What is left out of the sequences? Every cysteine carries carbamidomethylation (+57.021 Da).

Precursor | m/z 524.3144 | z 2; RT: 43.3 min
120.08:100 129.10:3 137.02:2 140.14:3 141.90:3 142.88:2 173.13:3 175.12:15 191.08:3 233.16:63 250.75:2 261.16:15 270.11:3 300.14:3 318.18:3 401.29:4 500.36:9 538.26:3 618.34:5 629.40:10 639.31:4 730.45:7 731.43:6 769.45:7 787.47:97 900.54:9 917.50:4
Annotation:
175.12: y1
401.29: y3
500.36: y4
629.40: y5
730.45: y6
787.47: y7
900.54: y8
261.16: b2
318.18: b3
769.45: y7-18
233.16: a2
120.08: immonium F
Proposed peptide: FLGTEVLLR
Confidence in the match: 0.99
Modified residues: none | Theoretical neutral mass: 1046.6124 Da | Precursor error: +1.7 ppm | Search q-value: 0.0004 | From protein: RNA-binding protein 12B (RBM12B, Q8IXT5) | Precursor neutral mass: 1046.614 Da

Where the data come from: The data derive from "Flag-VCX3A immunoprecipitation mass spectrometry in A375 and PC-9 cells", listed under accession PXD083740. Taxonomy: Homo sapiens. Conditions of this sample: material: nuclear extract; genotype: doxycycline-inducible 3xFlag-VCX3A; extract: anti-Flag immunoprecipitate. Protease for the digest: trypsin. The fragmentation method was HCD, and the measurements were made on Q Exactive HF.